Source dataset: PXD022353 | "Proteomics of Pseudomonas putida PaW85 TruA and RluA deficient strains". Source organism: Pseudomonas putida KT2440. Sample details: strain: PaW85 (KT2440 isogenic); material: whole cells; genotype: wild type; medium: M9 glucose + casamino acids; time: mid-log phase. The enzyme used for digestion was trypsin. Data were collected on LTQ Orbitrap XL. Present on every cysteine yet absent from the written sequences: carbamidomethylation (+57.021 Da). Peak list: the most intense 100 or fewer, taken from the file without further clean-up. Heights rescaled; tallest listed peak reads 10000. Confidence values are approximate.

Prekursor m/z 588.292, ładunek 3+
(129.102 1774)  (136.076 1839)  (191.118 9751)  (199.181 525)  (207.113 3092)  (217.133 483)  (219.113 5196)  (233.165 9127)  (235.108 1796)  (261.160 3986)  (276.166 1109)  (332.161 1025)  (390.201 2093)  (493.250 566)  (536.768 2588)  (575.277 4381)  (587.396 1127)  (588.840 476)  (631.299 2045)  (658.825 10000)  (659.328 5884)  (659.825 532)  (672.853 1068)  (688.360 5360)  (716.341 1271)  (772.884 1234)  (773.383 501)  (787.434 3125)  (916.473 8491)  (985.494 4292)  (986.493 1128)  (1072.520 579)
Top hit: AFLDPFSPEKPEETR (0.99)
Monoisotopic mass: 1761.8574 Da
Explained intensity: 55%
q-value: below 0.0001
Protein match: Peptidase (PP_1908, Q88LM2)
Species: Pseudomonas putida
Precursor neutral mass: 1761.854 Da
Order taken from the database: A1-F2, P5-F6, P8-K10, P11-E13, T14-R15
Peak assignments: 191.118 -> a2; 207.113 -> internal-FS-CO; 219.113 -> b2; 235.108 -> internal-FS; 276.166 -> y2; 332.161 -> internal-PFS; 493.250 -> y8++; 536.768 -> y9++; 631.299 -> y5; 658.825 -> y11++; 659.328 -> y11++ iso1; 659.825 -> y11++ iso2; 716.341 -> y12++; 772.884 -> y13++; 773.383 -> y13++ iso1; 985.494 -> y8; 986.493 -> y8 iso1; 1072.520 -> y9
Probably co-isolated: FLEVLAEEAR, charge 2, m/z 588.82; its peaks: 261.160 -> b2; 390.201 -> b3; 575.277 -> y5; 688.360 -> y6; 787.434 -> y7; 916.473 -> y8